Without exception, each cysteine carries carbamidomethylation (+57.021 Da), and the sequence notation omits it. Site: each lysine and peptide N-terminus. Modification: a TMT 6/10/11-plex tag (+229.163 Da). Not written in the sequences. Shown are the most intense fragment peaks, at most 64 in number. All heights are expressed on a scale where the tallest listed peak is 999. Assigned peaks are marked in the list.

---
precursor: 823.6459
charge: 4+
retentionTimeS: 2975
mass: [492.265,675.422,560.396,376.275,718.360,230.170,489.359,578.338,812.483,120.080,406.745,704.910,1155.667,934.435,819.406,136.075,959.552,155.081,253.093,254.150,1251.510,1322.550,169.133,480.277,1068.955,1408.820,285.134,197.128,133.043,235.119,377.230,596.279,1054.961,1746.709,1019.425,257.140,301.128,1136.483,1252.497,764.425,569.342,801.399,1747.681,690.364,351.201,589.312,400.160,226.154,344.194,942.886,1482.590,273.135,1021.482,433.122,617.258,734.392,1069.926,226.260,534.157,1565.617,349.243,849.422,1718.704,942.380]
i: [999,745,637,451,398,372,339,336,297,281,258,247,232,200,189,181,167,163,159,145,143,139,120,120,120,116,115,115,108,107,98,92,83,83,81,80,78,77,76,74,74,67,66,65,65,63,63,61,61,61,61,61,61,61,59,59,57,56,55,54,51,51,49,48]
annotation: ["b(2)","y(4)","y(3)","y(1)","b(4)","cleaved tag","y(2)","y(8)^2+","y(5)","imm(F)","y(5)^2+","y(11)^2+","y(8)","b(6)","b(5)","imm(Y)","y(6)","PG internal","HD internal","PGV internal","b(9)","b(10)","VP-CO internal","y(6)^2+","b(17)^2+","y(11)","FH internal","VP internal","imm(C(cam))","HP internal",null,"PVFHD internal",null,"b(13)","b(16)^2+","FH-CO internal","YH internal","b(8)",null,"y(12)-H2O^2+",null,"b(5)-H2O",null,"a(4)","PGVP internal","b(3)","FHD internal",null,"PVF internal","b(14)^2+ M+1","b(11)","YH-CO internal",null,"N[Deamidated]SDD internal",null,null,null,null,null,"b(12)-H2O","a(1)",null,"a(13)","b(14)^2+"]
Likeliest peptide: FDPETN[Deamidated]SDDACTYHPGVPVFHDALK, very strong, 99%
Theoretical neutral mass: 3290.5596 Da
Precursor error: -1.5 ppm
Explained intensity: 92%
Cleavages seen: 19 of 24
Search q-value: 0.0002
Source protein: Cysteine and histidine-rich domain-containing protein 1 (CHORDC1, Q9UHD1)
Organism: Homo sapiens

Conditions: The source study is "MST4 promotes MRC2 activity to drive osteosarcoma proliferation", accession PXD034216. The biological source of the sample is Homo sapiens. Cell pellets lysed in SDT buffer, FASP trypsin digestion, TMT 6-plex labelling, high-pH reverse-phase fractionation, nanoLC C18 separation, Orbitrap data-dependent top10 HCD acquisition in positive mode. Sample details: strain: SaOS-2; material: osteosarcoma cells; tmt mix: MST4 overexpression and empty vector control, three replicates each. Proteins were cut into peptides with trypsin. Mass spectrometer Orbitrap Fusion, fragmentation HCD.